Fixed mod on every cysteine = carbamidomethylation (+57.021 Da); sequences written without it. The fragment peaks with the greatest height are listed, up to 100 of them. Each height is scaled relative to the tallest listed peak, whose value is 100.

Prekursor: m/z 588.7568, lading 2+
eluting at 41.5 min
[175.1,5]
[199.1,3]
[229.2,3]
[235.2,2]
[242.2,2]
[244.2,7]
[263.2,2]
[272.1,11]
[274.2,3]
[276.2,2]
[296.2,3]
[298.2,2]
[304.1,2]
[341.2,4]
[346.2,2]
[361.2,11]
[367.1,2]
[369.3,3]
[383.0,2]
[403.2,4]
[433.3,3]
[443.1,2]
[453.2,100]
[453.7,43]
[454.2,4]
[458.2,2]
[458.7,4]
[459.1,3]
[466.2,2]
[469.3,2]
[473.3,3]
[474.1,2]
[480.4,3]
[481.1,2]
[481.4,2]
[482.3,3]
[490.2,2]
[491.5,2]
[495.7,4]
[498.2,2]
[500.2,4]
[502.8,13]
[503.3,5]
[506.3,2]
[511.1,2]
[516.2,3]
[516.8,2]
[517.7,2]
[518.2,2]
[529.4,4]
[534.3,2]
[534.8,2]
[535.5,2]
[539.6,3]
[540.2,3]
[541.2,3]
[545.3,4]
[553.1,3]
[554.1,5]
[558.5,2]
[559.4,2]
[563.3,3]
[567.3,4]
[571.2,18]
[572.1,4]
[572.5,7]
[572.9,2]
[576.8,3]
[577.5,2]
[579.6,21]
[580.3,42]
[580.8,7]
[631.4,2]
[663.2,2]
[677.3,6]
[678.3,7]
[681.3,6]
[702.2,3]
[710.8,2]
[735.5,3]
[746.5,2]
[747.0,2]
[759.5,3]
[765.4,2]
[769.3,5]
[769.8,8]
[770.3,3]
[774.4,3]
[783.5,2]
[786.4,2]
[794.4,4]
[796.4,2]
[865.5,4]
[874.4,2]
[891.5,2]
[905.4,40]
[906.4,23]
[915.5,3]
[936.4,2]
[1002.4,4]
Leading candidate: GDVPMNCVER
Match probability: 0.99
Elemental formula: C46H77N15O17S2
Monoisotopic mass: 1175.5063 Da
Error: -6.2 ppm
Intensity explained: 42%
Bonds covered: 8 of 9
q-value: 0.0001
Source protein: MHD domain-containing protein (AB1Y20_005811, A0AB34J213)
Position in protein: 23-32
Protein's organism: Prymnesium parvum
Measured neutral mass: 1175.499 Da
Peak annotations: 453.2 -> y7++; 905.4 -> y7; 906.4 -> y7 M+1; 579.6 -> p-H2O++; 502.8 -> y8++; 272.1 -> b3; 244.2 -> a3; 677.3 -> y5; 175.1 -> y1; 403.2 -> y3; 500.2 -> b5; 1002.4 -> b9; 341.2 -> a4; 482.3 -> b5-H2O; 369.3 -> b4; 563.3 -> y4; 304.1 -> y2

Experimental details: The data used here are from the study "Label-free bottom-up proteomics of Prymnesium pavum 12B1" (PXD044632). The sample comes from Prymnesium parvum. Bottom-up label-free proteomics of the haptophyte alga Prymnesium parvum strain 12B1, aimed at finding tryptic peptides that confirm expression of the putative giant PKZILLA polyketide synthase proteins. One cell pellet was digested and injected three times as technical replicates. Sample details: strain: 12B1; material: lyophilized cell pellet; extract: tryptic peptides (urea/SDS lysate). Proteins were proteolysed with trypsin. Instrument = Orbitrap Fusion; fragmentation = CID. Fragment m/z values are accurate only to about 0.5.